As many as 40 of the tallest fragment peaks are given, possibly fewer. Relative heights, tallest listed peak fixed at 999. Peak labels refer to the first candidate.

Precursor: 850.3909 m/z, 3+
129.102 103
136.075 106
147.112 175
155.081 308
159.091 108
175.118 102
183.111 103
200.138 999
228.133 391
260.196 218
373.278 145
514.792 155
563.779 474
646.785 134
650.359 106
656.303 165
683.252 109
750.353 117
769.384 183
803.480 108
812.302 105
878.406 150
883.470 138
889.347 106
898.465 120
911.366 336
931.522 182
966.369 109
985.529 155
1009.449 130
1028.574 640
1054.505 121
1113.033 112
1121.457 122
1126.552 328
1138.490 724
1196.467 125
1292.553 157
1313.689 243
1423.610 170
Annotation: a2 = 200.138; b10 = 1138.490; y9-H3PO4 = 1028.574; y9 2+ = 563.779; b2 = 228.133; y9 = 1126.552; int PG = 155.081; y12-H3PO4 = 1313.689; y2 = 260.196; y8-H3PO4 = 931.522; y1 = 147.112; b13 = 1423.610; b12 = 1292.553; y9-H3PO4 2+ = 514.792; b8 = 878.406; y3 = 373.278; b12 2+ = 646.785; b9 = 1009.449; b10-NH3 = 1121.457; b7 = 750.353; y1-H2O = 129.102
Suggested sequence: NIVDGNHQMEPGMPES(+79.97)FNVLLK 0.99
Modified residues: phosphorylation on S16
Mass error: +0.7 ppm
Residues the ladder does not order: N1-I2, V3-H7, P11-G12, P14-V19

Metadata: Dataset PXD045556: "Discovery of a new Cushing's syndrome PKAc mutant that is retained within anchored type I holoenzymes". Species listed for the study: Escherichia coli and Homo sapiens. Recorded for this sample: material: purified recombinant PKA catalytic subunit; genotype: PKAc W196G; method: nano-LC C18, Orbitrap Fusion, HCD DDA.